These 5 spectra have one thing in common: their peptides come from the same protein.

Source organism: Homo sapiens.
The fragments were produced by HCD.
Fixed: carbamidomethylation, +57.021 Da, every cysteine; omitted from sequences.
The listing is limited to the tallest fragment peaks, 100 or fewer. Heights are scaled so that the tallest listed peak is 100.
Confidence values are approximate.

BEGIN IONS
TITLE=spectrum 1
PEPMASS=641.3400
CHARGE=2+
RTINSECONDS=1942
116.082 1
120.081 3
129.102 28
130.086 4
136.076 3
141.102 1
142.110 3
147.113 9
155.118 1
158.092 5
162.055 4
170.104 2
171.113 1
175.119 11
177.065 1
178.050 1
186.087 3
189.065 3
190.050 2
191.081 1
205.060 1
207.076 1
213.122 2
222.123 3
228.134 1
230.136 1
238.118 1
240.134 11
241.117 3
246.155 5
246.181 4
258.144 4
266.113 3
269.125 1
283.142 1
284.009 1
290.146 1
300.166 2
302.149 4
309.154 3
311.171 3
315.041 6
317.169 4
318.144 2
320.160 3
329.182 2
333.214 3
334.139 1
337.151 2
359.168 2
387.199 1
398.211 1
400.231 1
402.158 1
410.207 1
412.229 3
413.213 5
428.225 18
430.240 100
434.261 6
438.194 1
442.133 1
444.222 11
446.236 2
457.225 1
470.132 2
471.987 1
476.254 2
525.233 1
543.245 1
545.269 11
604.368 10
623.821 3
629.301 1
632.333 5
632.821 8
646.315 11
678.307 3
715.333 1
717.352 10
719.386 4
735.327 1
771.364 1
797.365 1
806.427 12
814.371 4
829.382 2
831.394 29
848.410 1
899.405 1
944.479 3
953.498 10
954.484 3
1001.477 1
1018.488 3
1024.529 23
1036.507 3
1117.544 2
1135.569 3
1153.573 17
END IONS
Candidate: KEAFSDGITSVK [high]
Peak annotations: y1 at 147.113, y2 at 246.181, y3 at 333.214, y4 at 434.261, y6 at 604.368, y7 at 719.386, y8 at 806.427, y9 at 953.498, y10 at 1024.529, y11 at 1153.573, b2 at 258.144, b3 at 329.182, b4 at 476.254, b6 at 678.307, b7 at 735.327, b8 at 848.410, b10 at 1036.507, b11 at 1135.569, y1-H2O at 129.102, y1-NH3 at 130.086, b2-H2O at 240.134, b2-NH3 at 241.117, b3-H2O at 311.171, b5-H2O at 545.269, b7-H2O²⁺ at 359.168, b8-NH3 at 831.394, b10-H2O at 1018.488, b11-H2O at 1117.544, parent-H2O²⁺ at 632.333, parent-NH3²⁺ at 632.821, imm(F) at 120.081

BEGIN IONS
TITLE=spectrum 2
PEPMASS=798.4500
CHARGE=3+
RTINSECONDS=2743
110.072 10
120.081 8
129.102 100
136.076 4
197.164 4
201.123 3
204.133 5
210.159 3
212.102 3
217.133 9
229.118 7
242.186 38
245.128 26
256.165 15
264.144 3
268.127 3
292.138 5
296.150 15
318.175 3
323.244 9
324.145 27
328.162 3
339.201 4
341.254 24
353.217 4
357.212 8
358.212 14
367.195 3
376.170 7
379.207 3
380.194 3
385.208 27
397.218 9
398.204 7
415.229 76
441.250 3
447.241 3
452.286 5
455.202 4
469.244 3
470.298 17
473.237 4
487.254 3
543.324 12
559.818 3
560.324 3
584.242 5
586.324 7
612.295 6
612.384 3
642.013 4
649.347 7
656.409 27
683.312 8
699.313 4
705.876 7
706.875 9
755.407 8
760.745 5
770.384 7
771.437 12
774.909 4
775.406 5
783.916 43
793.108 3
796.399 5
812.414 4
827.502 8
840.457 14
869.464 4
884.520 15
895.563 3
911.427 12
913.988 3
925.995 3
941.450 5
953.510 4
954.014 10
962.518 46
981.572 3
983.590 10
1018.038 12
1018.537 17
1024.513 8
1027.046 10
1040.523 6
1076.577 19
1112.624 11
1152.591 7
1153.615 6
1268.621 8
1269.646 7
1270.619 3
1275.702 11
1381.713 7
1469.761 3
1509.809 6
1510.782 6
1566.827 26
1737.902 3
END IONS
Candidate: LKVEPFLPGHYEVLDLKPNGK [fairly high]
Peak annotations: y2 at 204.133, y3 at 318.175, y4 at 415.229, y5 at 543.324, y6 at 656.409, y7 at 771.437, y8 at 884.520, y9 at 983.590, y10 at 1112.624, y11 at 1275.702, y12²⁺ at 706.875, y13 at 1469.761, y14 at 1566.827, y14²⁺ at 783.916, y15²⁺ at 840.457, y16²⁺ at 913.988, y17²⁺ at 962.518, y18²⁺ at 1027.046, y19²⁺ at 1076.577, y20³⁺ at 760.745, b2 at 242.186, b3 at 341.254, b4 at 470.298, b7 at 827.502, b9 at 981.572, b10²⁺ at 559.818, b12²⁺ at 705.876, b13 at 1509.809, b13²⁺ at 755.407, b15 at 1737.902, b15²⁺ at 869.464, b16²⁺ at 925.995, y1-H2O at 129.102, y4-H2O at 397.218, y4-NH3 at 398.204, y14-H2O²⁺ at 774.909, y14-NH3²⁺ at 775.406, y17-H2O²⁺ at 953.510, y17-NH3²⁺ at 954.014, y18-H2O²⁺ at 1018.038, y18-NH3²⁺ at 1018.537, b3-H2O at 323.244, b4-H2O at 452.286, int. VE-CO at 201.123, int. PN at 212.102, int. PF-CO at 217.133, int. VE at 229.118, int. PF at 245.128, int. PGH at 292.138, int. KVE-H2O at 339.201, int. KVE at 357.212, int. PFL at 358.212, int. PGHY at 455.202, int. VEPF at 473.237, int. EPFL at 487.254, int. PGHYE at 584.242, int. PFLPGH at 649.347, int. PGHYEV at 683.312, imm(H) at 110.072, imm(F) at 120.081, imm(Y) at 136.076, b10²⁺ 13C at 560.324

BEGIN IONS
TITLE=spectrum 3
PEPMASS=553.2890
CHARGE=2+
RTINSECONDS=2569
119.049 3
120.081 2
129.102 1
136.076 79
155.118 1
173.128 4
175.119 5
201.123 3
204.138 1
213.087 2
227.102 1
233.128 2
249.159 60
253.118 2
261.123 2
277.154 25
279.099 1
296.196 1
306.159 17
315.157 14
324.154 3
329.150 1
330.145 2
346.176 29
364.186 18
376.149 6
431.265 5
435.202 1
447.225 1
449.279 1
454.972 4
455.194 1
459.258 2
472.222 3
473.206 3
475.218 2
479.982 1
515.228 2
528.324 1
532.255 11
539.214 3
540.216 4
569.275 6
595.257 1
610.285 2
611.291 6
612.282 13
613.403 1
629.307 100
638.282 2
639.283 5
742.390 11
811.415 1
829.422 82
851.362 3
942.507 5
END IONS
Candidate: YLSLPPEMR [high]
Peak annotations: y1 at 175.119, y2 at 306.159, y3 at 435.202, y4 at 532.255, y5 at 629.307, y5²⁺ at 315.157, y6 at 742.390, y7 at 829.422, y8 at 942.507, b2 at 277.154, b3 at 364.186, y4-NH3 at 515.228, y5-H2O at 611.291, y5-NH3 at 612.282, y7-H2O at 811.415, b3-H2O at 346.176, b4-H2O at 459.258, a2 at 249.159, int. LS-CO at 173.128, int. LS at 201.123, int. PE at 227.102, int. PPE at 324.154, int. PPEM at 455.194, imm(Y) at 136.076

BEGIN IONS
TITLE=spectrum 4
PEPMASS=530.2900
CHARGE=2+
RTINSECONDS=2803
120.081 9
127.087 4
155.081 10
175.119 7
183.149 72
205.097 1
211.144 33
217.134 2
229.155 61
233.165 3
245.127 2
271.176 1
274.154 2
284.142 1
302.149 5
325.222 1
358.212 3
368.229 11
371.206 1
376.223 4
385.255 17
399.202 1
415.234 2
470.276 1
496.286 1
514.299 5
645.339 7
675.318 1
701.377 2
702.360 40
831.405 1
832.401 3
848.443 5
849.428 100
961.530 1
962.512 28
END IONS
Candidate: PLFGMQ[Deamidated]PIR [fairly high]
Peak annotations: y1 at 175.119, y3 at 385.255, y4 at 514.299, y5 at 645.339, y6 at 702.360, y7 at 849.428, y8 at 962.512, b2 at 211.144, b3 at 358.212, b4 at 415.234, b6 at 675.318, y2-NH3 at 271.176, y3-NH3 at 368.229, y4-H2O at 496.286, y7-NH3 at 832.401, a2 at 183.149, int. FG at 205.097, imm(F) at 120.081

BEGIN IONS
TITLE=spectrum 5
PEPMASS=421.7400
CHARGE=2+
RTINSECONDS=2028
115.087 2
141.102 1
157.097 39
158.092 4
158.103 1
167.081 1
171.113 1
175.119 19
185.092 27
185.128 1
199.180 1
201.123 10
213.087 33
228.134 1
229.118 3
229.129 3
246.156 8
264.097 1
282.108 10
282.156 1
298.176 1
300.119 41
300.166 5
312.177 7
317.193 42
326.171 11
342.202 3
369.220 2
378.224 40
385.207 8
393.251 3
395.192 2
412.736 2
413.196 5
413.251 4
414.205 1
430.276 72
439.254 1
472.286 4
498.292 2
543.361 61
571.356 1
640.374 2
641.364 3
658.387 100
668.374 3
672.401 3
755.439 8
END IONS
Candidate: SPDLLAAR [high]
Peak annotations: y1 at 175.119, y2 at 246.156, y3 at 317.193, y4 at 430.276, y5 at 543.361, y6 at 658.387, y7 at 755.439, y7²⁺ at 378.224, b2 at 185.092, b3 at 300.119, y1-NH3 at 158.092, y2-NH3 at 229.129, y3-NH3 at 300.166, y4-NH3 at 413.251, y6-H2O at 640.374, y6-NH3 at 641.364, y7-H2O²⁺ at 369.220, b2-H2O at 167.081, b3-H2O at 282.108, b4-H2O at 395.192, a2 at 157.097, parent-H2O²⁺ at 412.736, int. LA at 185.128, int. DL-CO at 201.123, int. PD at 213.087, int. DL at 229.118, int. PDL at 326.171, int. DLL at 342.202, int. PDLL at 439.254

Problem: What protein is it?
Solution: Asparagine synthetase [glutamine-hydrolyzing] (ASNS, P08243).

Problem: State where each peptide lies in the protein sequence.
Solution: PLFGMQPIR (55-63), LKVEPFLPGHYEVLDLKPNGK (175-195), SPDLLAAR (293-300), YLSLPPEMR (429-437), KEAFSDGITSVK (467-478).

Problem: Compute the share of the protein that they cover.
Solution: That is 59 of 561 residues, so 11%.